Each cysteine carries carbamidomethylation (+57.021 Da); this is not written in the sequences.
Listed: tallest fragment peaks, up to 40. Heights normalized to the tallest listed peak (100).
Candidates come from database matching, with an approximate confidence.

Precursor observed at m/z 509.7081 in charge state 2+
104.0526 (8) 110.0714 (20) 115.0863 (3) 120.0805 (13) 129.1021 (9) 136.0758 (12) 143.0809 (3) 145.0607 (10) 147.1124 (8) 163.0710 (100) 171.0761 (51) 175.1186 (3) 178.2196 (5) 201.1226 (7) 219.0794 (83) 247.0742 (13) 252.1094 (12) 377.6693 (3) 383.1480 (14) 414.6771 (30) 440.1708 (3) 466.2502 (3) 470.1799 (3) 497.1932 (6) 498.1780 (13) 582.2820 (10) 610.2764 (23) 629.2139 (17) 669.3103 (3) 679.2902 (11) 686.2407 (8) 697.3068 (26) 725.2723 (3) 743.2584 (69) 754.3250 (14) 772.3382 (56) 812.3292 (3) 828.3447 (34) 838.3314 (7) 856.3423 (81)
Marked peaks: 163.0710 (y2) | 772.3382 (y9) | 247.0742 (b2) | 498.1780 (b5) | 629.2139 (b6) | 686.2407 (b7) | 743.2584 (b8) | 856.3423 (b9) | 145.0607 (y2-H2O) | 697.3068 (y8-H2O) | 754.3250 (y9-H2O) | 377.6693 (y9-H2O++) | 838.3314 (b9-H2O) | 219.0794 (a2) | 470.1799 (a5) | 828.3447 (a9) | 201.1226 (LS internal) | 252.1094 (GGH internal) | 383.1480 (MGGH internal) | 104.0526 (imm. M) | 110.0714 (imm. H)
Leading candidate: DMGGHMGGLSG
Conf.: 0.99
Lower-ranked matches: none
Modified residues: none | Explained intensity: 75% | Backbone bonds with an ion: 6 of 10 | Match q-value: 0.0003 | Termini: one end was not made by the enzyme

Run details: The sample: run type: standard; material: synthetic tryptic peptide pool. Recorded with HCD fragmentation (instrument: Orbitrap Fusion ETD). Sample: chemically synthesised peptides.